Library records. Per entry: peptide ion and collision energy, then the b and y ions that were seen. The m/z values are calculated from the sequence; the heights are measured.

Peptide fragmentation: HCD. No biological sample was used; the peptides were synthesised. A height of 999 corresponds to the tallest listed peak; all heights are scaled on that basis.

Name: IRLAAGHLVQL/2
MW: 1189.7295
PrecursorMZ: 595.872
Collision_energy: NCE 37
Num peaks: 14
132.102 50 y1
260.160 73 y2
270.192 11 b2
359.229 15 y3
360.219 999 b7 2+
416.761 311 b8 2+
454.314 13 b4
466.295 85 b9 2+
525.351 16 b5
530.325 28 b10 2+
582.372 308 b6
719.431 446 b7
832.515 139 b8
931.584 76 b9

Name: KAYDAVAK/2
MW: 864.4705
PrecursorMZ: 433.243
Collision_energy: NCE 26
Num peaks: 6
147.113 449 y1
218.150 152 y2
648.335 179 b6
666.346 488 y6
719.372 169 b7
737.383 999 y7

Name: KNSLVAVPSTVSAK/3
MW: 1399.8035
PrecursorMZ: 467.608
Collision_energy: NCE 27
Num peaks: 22
147.113 39 y1
218.150 10 y2
271.668 14 b5 2+
305.182 57 y3
307.187 45 b6 2+
330.177 6 b3
345.195 837 y7 2+
356.721 7 b7 2+
394.729 17 y8 2+
404.250 26 y4
405.248 4 b8 2+
443.261 60 b4
505.298 75 y5
542.330 165 b5
579.840 59 y12 2+
592.330 174 y6
592.338 174 b12 2+
613.367 851 b6
689.383 999 y7
712.435 189 b7
788.451 18 y8
859.488 16 y9

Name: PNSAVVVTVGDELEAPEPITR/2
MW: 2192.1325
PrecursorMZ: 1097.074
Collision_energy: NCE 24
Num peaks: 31
175.119 82 y1
212.103 127 b2
276.167 84 y2
299.135 263 b3
370.172 492 b4
469.241 818 b5
486.303 323 y4
568.309 906 b6
667.377 697 b7
712.399 634 y6
768.425 269 b8
783.436 537 y7
867.493 166 b9
912.479 214 y8
912.491 214 y17 2+
924.515 66 b10
1025.563 140 y9
1039.542 71 b11
1154.605 133 y10
1168.584 56 b12
1269.632 165 y11
1281.668 57 b13
1326.654 999 y12
1410.711 121 b14
1425.722 274 y13
1481.748 118 b15
1526.770 687 y14
1625.838 420 y15
1707.844 54 b17
1724.906 259 y16
1823.975 40 y17

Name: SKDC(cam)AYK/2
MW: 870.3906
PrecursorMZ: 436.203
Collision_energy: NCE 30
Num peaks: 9
147.113 400 y1
216.134 153 b2
310.176 172 y2
331.161 67 b3
392.687 214 y6 2+
541.244 159 y4
562.229 58 b5
656.271 999 y5
725.292 42 b6

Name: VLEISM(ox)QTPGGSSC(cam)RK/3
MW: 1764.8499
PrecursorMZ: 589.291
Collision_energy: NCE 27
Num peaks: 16
147.113 249 y1
213.160 386 b2
342.202 185 b3
424.706 217 y8 2+
475.230 65 y9 2+
539.259 100 y10 2+
550.277 137 y4
612.777 177 y11 2+
637.309 113 y5
656.293 553 y12 2+
694.330 100 y6
712.835 437 y13 2+
777.356 999 y14 2+
833.898 244 y15 2+
848.404 436 y8
949.452 94 y9